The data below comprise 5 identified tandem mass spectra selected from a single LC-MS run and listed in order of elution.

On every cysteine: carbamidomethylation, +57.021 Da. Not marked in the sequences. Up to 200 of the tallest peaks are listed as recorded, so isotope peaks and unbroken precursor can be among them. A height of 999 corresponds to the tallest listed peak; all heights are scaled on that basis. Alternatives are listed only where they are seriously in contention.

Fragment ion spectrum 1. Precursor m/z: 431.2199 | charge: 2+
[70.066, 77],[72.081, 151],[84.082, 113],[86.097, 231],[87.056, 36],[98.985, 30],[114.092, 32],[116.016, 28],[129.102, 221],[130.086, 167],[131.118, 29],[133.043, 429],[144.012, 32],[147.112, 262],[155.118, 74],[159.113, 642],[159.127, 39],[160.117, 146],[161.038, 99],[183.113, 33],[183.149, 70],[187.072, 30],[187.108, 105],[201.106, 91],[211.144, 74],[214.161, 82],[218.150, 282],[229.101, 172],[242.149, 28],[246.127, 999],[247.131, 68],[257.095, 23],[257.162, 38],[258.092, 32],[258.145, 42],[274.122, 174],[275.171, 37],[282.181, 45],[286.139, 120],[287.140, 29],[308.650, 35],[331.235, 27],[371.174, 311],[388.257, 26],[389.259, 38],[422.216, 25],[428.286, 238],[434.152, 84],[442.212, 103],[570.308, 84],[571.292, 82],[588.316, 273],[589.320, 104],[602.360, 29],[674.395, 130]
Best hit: CICPIAK
Chance of being right: 98%
Modified residues: only the fixed ones | Cleavages seen: 5 of 6
Fragment matches: [(70.066, "immonium P"), (84.082, "immonium K-NH3"), (86.097, "immonium L/I"), (129.102, "y1-H2O+"), (130.086, "y1-NH3+"), (133.043, "a1+"), (147.112, "y1+"), (183.149, "int PI-CO"), (211.144, "int PI"), (218.150, "y2+"), (246.127, "a2+"), (247.131, "a2+ 13C"), (258.092, "int CP"), (274.122, "b2+"), (282.181, "int PIA"), (331.235, "y3+"), (371.174, "int ICP"), (422.216, "precursor-H2O++"), (428.286, "y4+"), (434.152, "b3+"), (442.212, "int CPIA"), (571.292, "y5-NH3+"), (588.316, "y5+"), (589.320, "y5+ 13C")]

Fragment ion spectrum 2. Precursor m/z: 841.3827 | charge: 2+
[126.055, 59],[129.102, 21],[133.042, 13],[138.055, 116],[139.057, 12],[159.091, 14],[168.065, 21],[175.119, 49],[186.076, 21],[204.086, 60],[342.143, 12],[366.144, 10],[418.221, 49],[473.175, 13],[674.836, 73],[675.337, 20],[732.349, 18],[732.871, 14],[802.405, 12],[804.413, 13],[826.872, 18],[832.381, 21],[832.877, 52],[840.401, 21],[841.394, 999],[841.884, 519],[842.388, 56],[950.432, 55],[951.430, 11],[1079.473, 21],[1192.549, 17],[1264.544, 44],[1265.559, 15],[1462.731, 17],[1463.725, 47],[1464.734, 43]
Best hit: MSDRLESSASAEWGR
Chance of being right: 90%
Modified residues: none | Cleavages seen: 6 of 14
Fragment matches: [(159.091, "immonium W"), (175.119, "y1+"), (418.221, "y3+"), (473.175, "b4-NH3+"), (674.836, "y12++"), (675.337, "y12++ 13C"), (832.381, "precursor-H2O++"), (832.877, "precursor-NH3++"), (950.432, "y9+"), (951.430, "y9+ 13C"), (1079.473, "y10+"), (1192.549, "y11+"), (1264.544, "b12+")]

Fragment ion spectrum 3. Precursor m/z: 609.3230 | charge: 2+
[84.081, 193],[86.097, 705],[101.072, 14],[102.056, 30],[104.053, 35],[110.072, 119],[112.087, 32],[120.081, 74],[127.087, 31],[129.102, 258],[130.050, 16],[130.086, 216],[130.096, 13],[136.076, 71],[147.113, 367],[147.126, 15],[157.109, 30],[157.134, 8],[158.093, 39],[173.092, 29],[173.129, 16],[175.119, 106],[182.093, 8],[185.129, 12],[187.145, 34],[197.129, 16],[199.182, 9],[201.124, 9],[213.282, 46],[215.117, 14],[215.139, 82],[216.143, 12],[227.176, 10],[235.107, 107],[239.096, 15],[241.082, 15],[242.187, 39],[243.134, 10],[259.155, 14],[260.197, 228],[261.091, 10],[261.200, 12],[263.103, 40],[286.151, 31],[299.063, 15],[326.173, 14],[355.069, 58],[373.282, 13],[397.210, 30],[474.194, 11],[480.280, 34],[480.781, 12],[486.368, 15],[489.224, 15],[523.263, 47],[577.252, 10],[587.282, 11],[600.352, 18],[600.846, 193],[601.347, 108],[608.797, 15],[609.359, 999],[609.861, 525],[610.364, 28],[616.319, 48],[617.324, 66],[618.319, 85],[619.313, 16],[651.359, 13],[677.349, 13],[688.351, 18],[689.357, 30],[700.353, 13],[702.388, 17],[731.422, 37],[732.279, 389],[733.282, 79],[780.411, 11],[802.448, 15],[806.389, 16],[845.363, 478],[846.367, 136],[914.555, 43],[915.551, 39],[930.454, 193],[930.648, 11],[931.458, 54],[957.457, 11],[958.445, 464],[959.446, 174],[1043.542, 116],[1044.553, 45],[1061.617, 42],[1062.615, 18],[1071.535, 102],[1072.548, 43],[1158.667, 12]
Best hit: [Acetyl]-SESRDDLIIK
Chance of being right: 99%
Modified residues: acetylation on the N-terminus | Cleavages seen: 6 of 9
Fragment matches: [(84.081, "immonium K-NH3"), (86.097, "immonium L/I"), (102.056, "a1+"), (112.087, "immonium R-NH3"), (129.102, "y1-H2O+"), (130.050, "b1+"), (130.086, "y1-NH3+"), (147.113, "y1+"), (199.182, "int LI-CO"), (227.176, "int LI"), (241.082, "b2-H2O+"), (242.187, "y2-H2O+"), (260.197, "y2+"), (261.200, "y2+ 13C"), (373.282, "y3+"), (474.194, "int SRDD"), (480.280, "y8++"), (480.781, "y8++ 13C"), (486.368, "y4+"), (732.279, "b6+"), (733.282, "b6+ 13C"), (845.363, "b7+"), (846.367, "b7+ 13C"), (930.454, "a8+"), (931.458, "a8+ 13C"), (958.445, "b8+"), (959.446, "b8+ 13C"), (1043.542, "a9+"), (1044.553, "a9+ 13C"), (1071.535, "b9+")]

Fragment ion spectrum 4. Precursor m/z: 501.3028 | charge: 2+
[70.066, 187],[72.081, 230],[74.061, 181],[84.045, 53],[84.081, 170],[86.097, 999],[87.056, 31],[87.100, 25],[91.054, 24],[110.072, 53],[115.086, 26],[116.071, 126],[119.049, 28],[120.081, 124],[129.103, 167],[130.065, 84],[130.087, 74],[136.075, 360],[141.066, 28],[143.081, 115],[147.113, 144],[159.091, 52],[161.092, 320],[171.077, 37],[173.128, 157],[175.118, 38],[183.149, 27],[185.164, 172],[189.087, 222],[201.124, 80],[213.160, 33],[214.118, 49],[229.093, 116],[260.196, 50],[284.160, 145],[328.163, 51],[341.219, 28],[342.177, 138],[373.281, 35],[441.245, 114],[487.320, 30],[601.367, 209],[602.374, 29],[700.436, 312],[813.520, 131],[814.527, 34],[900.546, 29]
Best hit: TSLVNNLIK
Chance of being right: 99%
Modified residues: none | Cleavages seen: 8 of 8
Fragment matches: [(72.081, "immonium V"), (74.061, "a1+"), (84.081, "immonium K-NH3"), (86.097, "immonium L/I"), (87.056, "immonium N"), (87.100, "immonium L/I 13C"), (129.103, "y1-H2O+"), (130.087, "y1-NH3+"), (147.113, "y1+"), (161.092, "a2+"), (171.077, "b2-H2O+"), (173.128, "int SL-CO"), (185.164, "int LV-CO"), (189.087, "b2+"), (201.124, "int SL"), (213.160, "int LV"), (214.118, "int VN"), (229.093, "int NN"), (260.196, "y2+"), (284.160, "b3-H2O+"), (328.163, "int VNN"), (341.219, "int NLI"), (342.177, "int NNL"), (373.281, "y3+"), (441.245, "int LVNN"), (487.320, "y4+"), (601.367, "y5+"), (602.374, "y5+ 13C"), (700.436, "y6+"), (813.520, "y7+"), (814.527, "y7+ 13C"), (900.546, "y8+")]

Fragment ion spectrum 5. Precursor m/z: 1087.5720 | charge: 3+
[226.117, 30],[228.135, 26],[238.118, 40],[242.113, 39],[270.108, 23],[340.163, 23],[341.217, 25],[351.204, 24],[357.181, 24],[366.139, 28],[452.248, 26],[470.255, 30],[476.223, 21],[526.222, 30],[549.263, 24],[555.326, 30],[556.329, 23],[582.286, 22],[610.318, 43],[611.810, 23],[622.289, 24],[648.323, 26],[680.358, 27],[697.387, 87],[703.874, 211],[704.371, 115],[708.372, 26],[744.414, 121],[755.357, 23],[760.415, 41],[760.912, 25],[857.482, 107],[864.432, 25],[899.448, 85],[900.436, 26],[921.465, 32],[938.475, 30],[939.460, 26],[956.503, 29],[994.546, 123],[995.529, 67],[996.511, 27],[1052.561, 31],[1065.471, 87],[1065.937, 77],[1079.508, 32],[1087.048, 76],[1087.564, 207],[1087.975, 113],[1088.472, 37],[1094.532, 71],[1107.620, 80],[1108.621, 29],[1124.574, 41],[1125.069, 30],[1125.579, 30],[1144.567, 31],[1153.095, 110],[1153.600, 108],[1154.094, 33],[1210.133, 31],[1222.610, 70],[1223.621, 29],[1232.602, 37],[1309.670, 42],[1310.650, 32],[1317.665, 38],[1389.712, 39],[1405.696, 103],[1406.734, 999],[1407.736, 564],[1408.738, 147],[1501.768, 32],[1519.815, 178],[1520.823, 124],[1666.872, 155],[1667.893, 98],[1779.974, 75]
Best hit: TSAPGTITNLGPQNELFLPSDLHINNLVER
Chance of being right: 90%
Modified residues: none | Cleavages seen: 12 of 29
Fragment matches: [(226.117, "int PQ"), (228.135, "int NL"), (242.113, "b3-H2O+"), (340.163, "int PQN"), (357.181, "b4+"), (582.286, "int PQNEL"), (610.318, "b7-H2O+"), (703.874, "y12++"), (704.371, "y12++ 13C"), (744.414, "y6+"), (760.415, "y13++"), (760.912, "y13++ 13C"), (857.482, "y7+"), (938.475, "b10-H2O+"), (939.460, "b10-NH3+"), (956.503, "b10+"), (994.546, "y8+"), (995.529, "b11-H2O+"), (996.511, "b11-NH3+"), (1087.564, "precursor+++"), (1107.620, "y9+"), (1108.621, "y9+ 13C"), (1124.574, "y19++"), (1125.069, "y19++ 13C"), (1125.579, "y19++ 13C2"), (1144.567, "y20-NH3++"), (1153.095, "y20++"), (1153.600, "y20++ 13C"), (1154.094, "y20++ 13C2"), (1309.670, "y11+"), (1389.712, "y12-NH3+"), (1406.734, "y12+"), (1407.736, "y12+ 13C"), (1408.738, "y12+ 13C2"), (1519.815, "y13+"), (1520.823, "y13+ 13C"), (1666.872, "y14+"), (1779.974, "y15+")]

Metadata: Species: Dreissena polymorpha. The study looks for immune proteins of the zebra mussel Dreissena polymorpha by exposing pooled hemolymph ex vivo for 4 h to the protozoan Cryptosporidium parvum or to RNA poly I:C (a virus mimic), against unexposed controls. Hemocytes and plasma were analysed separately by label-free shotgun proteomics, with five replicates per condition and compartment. Digested with trypsin. Spectrometer: Q Exactive HF.